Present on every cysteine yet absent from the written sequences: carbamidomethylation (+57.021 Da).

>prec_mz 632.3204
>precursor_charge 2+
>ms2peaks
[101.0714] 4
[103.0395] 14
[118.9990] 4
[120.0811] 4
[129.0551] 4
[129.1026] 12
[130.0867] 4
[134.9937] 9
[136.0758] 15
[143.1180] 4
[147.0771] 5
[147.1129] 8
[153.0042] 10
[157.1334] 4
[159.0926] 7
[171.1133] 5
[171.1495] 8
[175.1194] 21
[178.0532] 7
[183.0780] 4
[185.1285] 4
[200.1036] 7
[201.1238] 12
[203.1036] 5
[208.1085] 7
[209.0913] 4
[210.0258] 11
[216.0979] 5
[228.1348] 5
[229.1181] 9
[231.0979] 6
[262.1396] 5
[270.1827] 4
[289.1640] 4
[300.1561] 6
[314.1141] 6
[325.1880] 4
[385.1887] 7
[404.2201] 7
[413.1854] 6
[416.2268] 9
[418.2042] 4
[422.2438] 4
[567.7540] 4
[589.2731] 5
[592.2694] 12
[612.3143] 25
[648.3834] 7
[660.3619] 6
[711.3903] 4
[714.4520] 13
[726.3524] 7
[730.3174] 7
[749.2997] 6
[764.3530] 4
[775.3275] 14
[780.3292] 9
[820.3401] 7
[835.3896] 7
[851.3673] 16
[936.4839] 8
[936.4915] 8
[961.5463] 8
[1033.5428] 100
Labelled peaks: 175.12 y1; 203.10 a2; 231.10 b2; 289.16 y2; 300.16 a3; 325.19 internal PLN; 418.20 y3; 422.24 internal PPLN; 612.31 y5; 726.35 y6; 936.49 y8; 1033.54 y9
Best candidate: TEPPLNPPENR [99%]
Mass error: +0.6 ppm; Matched intensity: 35%; Bonds covered: 7 of 10; Precursor neutral mass: 1262.626 Da; Termini: one end was not made by the enzyme; Stretches of unproven order: T1-E2, P4-L5

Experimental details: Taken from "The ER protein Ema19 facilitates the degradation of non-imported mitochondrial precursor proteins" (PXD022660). Organisms in this study: Chlamydomonas reinhardtii and Saccharomyces cerevisiae. Sample conditions: material: cell lysate; medium: full medium with 2% glucose; extract: GFP-Trap co-immunoprecipitation, on-bead tryptic digest. Proteolysis: trypsin. MS instrument: Q Exactive HF. The peak lists were processed by MaxQuant, which moves fragments of known charge to their 1+ m/z.